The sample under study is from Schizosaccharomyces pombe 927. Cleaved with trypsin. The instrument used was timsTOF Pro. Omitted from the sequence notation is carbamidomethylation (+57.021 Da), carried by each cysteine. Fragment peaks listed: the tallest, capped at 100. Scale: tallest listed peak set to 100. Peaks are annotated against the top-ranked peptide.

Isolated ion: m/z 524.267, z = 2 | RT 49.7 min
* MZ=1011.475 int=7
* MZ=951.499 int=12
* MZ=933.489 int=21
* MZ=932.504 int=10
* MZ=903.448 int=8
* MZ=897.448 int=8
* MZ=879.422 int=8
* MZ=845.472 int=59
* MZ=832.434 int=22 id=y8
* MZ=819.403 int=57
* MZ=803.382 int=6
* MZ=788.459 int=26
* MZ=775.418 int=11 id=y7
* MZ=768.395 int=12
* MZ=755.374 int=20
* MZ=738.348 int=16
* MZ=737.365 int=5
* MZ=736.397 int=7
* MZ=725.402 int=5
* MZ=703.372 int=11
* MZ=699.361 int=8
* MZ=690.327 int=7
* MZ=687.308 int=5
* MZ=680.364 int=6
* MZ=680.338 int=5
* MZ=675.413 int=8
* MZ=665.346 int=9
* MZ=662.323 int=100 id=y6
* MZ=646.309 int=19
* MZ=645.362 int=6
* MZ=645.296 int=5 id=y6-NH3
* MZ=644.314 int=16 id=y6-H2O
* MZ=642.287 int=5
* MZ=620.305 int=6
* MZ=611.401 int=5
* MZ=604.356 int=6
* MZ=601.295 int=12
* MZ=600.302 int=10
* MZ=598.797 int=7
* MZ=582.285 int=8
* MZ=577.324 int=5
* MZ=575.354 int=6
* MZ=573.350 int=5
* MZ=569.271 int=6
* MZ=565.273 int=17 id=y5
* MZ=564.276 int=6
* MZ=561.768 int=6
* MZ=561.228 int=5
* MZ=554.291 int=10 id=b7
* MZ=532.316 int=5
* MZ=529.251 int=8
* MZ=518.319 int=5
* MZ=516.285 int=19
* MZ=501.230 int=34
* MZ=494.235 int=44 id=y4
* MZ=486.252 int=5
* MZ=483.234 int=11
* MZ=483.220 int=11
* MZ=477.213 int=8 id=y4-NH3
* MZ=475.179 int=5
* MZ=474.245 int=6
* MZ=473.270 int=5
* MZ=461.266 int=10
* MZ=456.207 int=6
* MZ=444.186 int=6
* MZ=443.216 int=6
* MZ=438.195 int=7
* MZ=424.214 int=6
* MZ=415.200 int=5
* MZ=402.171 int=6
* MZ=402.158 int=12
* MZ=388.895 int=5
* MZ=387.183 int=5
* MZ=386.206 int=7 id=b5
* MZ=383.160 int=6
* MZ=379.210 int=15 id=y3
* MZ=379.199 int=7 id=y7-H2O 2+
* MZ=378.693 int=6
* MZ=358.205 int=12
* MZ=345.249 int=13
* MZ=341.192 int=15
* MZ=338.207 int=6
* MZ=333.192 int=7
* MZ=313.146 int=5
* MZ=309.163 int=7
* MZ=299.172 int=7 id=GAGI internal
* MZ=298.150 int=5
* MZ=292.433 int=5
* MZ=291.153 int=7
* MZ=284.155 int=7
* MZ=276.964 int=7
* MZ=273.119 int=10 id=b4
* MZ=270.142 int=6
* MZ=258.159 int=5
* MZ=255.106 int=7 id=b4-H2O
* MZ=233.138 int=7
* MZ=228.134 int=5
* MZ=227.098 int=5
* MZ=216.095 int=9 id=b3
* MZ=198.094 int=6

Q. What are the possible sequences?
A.
1. SGAGIPADGFR [99%]

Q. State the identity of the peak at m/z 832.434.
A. The signal at m/z 832.434 corresponds to y8, namely the last 8 residues (GIPADGFR), charge 1+.

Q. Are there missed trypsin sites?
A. Missed cleavages: none.